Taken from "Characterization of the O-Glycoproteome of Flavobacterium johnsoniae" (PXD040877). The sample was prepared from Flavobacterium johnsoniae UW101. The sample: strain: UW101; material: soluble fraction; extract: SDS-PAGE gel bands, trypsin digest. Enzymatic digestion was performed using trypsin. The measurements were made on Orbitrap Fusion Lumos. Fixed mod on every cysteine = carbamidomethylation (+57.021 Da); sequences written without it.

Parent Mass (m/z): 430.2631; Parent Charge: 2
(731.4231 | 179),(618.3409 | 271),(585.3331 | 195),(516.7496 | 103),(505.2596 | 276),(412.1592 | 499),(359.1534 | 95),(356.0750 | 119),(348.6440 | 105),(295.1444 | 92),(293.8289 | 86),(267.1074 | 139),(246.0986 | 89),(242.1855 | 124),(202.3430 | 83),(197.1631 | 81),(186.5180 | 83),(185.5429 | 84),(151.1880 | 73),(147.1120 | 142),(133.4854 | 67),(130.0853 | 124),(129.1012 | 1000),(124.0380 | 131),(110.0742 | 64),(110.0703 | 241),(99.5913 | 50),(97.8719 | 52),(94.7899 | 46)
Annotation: y1-H2O at 129.10 | y1-NH3 at 130.09 | y1 at 147.11 | b2 at 242.19 | internal TQE at 359.15 | y4 at 505.26 | y5 at 618.34 | y6 at 731.42
Candidate sequences:
1. KLITQEK, moderate, 70%
2. KLIAESAK, very low, 25%
The fragments do not clearly separate these candidates.